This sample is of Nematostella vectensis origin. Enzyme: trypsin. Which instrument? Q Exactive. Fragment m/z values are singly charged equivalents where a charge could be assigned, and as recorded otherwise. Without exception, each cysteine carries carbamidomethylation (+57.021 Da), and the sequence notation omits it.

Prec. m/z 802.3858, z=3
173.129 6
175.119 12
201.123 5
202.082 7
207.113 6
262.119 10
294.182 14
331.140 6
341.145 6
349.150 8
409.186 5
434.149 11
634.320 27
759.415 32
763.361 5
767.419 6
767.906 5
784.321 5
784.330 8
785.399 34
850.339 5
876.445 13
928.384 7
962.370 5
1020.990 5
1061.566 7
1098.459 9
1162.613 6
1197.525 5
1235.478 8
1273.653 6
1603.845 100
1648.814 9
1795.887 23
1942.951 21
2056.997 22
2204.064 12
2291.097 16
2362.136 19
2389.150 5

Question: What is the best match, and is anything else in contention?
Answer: (carb)-ASFNFFDKDQTGKLEPNEFK
Certainty: probable, 85%

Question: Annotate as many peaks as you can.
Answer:
202.082,b2
262.119,internal-FN
294.182,y2
331.140,b3-H2O
341.145,internal-EPN
349.150,b3
409.186,internal-FNF
634.320,y5
763.361,y6
876.445,y7
1061.566,y9
1098.459,b9-NH3
1162.613,y10
1273.653,y11-NH3
1648.814,y14
1795.887,y15
1942.951,y16
2056.997,y17
2204.064,y18
2291.097,y19

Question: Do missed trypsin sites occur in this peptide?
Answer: Total missed: 2 (after K8 and K13).

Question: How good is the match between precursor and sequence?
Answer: Calc. m/z 802.3851, error +0.8 ppm.

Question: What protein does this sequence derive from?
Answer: Alpha actinin (NEMVEDRAFT_v1g206855, A7S4X0), residues 757 to 776 (shared; other genes: 1).